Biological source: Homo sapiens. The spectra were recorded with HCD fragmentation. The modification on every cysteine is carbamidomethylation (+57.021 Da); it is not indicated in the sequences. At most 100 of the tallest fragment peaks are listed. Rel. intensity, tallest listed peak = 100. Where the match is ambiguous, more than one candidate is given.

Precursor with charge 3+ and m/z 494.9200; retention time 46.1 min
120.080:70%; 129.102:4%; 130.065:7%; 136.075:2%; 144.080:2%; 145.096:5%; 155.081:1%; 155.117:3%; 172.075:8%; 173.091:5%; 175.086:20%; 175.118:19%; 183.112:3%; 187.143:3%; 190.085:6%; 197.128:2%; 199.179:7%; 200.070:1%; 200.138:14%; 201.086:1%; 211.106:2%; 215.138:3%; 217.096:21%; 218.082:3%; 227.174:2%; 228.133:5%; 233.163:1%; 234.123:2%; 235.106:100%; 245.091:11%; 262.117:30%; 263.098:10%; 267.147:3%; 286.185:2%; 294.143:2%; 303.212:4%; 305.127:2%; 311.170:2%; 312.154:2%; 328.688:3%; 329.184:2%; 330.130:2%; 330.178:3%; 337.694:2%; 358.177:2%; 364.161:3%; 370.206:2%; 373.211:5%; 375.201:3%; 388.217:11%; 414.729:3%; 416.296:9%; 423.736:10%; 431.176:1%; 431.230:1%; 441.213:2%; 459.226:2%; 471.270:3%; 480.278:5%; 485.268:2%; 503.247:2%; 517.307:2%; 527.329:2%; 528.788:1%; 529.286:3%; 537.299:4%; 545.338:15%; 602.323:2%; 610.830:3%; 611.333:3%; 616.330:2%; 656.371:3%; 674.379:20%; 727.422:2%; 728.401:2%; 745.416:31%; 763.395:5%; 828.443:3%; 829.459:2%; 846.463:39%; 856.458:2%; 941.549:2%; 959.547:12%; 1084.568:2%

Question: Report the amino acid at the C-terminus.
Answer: Arginine, symbol R.

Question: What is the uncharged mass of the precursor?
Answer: A neutral mass of 1481.738 Da follows from (m/z − 1.00728) × 3.

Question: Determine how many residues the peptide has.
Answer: 12 residues long.

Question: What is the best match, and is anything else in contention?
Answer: {"DFFNLTAEEIKR": "99%"}

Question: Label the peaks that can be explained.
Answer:
a2+: 235.106
imm. F: 120.080
y7+: 846.463
y6+: 745.416
int. FN: 262.117
y5+: 674.379
y1+: 175.118
y4+: 545.338
y3-NH3++: 200.138
y8+: 959.547
b2-H2O+: 245.091
b2+: 263.098
y7++: 423.736
y3+: 416.296
int. NL: 228.133
y8++: 480.278
int. TA: 173.091
y6++: 373.211
int. TA-CO: 145.096
y2+: 303.212
y9++: 537.299
y5-H2O++: 328.688
y10++ isotope: 611.333
y5-H2O+: 656.371
int. FNL: 375.201
int. LT-CO: 187.143
y7-H2O++: 414.729
int. LT: 215.138
y10++: 610.830
y8-H2O++: 471.270
y5-NH3++: 329.184
y10-NH3++: 602.323
int. FN-CO: 234.123
int. LT-H2O: 197.128
y4-H2O+: 527.329
y5++: 337.694
y2-NH3+: 286.185
int. AEE: 330.130
int. AE: 201.086
int. TAEE: 431.176
int. TA-H2O: 155.081
y9-NH3++: 528.788

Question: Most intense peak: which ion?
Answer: The peak at m/z 235.106 is assigned to a2+, which represents the first 2 residues (DF), charge 1+, minus CO.